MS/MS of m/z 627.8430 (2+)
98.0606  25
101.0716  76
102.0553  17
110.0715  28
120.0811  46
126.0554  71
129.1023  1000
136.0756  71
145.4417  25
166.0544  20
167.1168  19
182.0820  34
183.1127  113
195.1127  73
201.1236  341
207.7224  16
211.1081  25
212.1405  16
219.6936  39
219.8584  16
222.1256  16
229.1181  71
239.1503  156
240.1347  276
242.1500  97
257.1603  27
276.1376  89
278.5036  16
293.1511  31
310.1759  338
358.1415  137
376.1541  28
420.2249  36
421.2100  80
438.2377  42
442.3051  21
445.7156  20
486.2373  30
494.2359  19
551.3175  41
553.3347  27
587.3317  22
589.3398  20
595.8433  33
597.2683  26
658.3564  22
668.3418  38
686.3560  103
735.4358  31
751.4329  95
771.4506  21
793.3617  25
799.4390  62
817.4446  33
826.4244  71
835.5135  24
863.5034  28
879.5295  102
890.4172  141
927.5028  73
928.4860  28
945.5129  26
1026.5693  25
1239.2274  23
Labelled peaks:
Q immonium	101.0716
a1	102.0553
Y immonium	136.0756
y1	182.0820
a2	201.1236
b2-H2O	211.1081
b2	229.1181
y2-NH3	293.1511
y2	310.1759
b3-H2O	358.1415
b3	376.1541
y3-H2O	420.2249
y3-NH3	421.2100
y3	438.2377
KSII internal	442.3051
b4-H2O	486.2373
y4	551.3175
prec-CH4SO²⁺	595.8433
b6-H2O	686.3560
y6	751.4329
b7-H2O	799.4390
b7	817.4446
y7	879.5295
b8-H2O	927.5028
b8-NH3	928.4860
b8	945.5129
y8	1026.5693
Ranking: {"EVM(ox)KSIIQKY": "confident, 99%"}
PTMs: oxidation on M3
Elemental formula: C56H95N13O17S
Mass error: +2.0 ppm
Share of listed intensity explained: 42%
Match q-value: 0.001
Precursor neutral mass: 1253.671 Da

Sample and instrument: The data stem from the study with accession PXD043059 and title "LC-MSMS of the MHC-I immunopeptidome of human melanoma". The sample was prepared from Homo sapiens. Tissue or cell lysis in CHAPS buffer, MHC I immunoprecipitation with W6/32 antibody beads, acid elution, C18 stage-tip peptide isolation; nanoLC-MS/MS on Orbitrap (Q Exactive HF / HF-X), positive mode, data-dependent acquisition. The sample: extract: MHC class I immunoprecipitated peptides. The peptides went into the measurement without being digested by a protease.